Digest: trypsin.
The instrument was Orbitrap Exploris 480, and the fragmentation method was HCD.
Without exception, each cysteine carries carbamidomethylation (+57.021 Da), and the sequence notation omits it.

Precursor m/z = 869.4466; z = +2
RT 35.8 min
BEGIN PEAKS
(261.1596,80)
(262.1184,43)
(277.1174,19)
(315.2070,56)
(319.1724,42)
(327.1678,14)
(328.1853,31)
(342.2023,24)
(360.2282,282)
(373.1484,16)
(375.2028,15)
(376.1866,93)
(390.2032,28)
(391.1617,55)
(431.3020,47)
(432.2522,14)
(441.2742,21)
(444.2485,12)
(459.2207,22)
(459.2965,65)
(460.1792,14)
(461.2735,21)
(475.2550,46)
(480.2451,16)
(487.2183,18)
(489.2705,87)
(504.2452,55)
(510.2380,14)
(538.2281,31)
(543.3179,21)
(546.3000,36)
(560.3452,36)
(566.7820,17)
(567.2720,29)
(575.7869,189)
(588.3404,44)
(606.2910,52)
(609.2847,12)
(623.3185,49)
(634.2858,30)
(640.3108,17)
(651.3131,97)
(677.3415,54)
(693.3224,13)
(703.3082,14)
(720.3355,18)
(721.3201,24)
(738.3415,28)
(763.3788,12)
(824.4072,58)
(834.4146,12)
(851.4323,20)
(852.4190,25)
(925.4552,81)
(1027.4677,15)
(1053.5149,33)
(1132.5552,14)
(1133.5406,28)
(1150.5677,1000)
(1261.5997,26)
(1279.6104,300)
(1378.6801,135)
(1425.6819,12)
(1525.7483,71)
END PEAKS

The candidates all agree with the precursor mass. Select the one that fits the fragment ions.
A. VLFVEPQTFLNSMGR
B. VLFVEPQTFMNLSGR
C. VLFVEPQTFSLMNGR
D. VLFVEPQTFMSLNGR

The answer is B.

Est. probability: 0.90
Interpreted peaks: 261.1596 [internal LF] | 319.1724 [y3] | 327.1678 [internal PQT] | 360.2282 [b3] | 376.1866 [internal FVE] | 431.3020 [a4] | 432.2522 [y4] | 459.2965 [b4] | 489.2705 [internal LFVE] | 546.3000 [y5] | 560.3452 [a5] | 566.7820 [y10-H2O 2+] | 567.2720 [y10-NH3 2+] | 575.7869 [y10 2+] | 588.3404 [b5] | 640.3108 [y11 2+] | 677.3415 [y6] | 763.3788 [y13 2+] | 824.4072 [y7] | 925.4552 [y8] | 1053.5149 [y9] | 1132.5552 [y10-H2O] | 1133.5406 [y10-NH3] | 1150.5677 [y10] | 1261.5997 [y11-H2O] | 1279.6104 [y11] | 1378.6801 [y12] | 1525.7483 [y13]